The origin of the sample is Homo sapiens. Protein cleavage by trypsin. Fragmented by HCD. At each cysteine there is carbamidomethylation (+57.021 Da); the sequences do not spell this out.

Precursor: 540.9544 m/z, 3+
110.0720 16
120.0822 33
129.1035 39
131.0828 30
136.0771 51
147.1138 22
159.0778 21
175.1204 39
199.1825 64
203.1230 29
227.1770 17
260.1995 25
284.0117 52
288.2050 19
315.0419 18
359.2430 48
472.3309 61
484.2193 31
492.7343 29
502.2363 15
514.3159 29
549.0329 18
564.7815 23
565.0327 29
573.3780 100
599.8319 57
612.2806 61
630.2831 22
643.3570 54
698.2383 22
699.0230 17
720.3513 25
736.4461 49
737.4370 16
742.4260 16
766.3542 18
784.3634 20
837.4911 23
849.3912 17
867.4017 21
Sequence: ESQ(+0.98)RQPGTYTLALR - moderate, 75% / ESQRQ(+0.98)PGTYTLALR - very low, 20%
Protein's organism: Homo sapiens; Observed mass: 1619.841 Da
Fragment matches (top candidate):
110.0720 16 unassigned
120.0822 33 unassigned
129.1035 39 unassigned
131.0828 30 internal-GT-CO
136.0771 51 imm(Y)
147.1138 22 unassigned
159.0778 21 internal-GT
175.1204 39 y1
199.1825 64 unassigned
203.1230 29 unassigned
227.1770 17 unassigned
260.1995 25 unassigned
284.0117 52 unassigned
288.2050 19 y2
315.0419 18 unassigned
359.2430 48 y3
472.3309 61 y4
484.2193 31 b4-H2O
492.7343 29 unassigned
502.2363 15 b4
514.3159 29 unassigned
549.0329 18 unassigned
564.7815 23 unassigned
565.0327 29 unassigned
573.3780 100 y5
599.8319 57 unassigned
612.2806 61 b5-H2O
630.2831 22 b5
643.3570 54 unassigned
698.2383 22 unassigned
699.0230 17 unassigned
720.3513 25 unassigned
736.4461 49 y6
737.4370 16 unassigned
742.4260 16 unassigned
766.3542 18 b7-H2O
784.3634 20 b7
837.4911 23 y7
849.3912 17 unassigned
867.4017 21 b8-H2O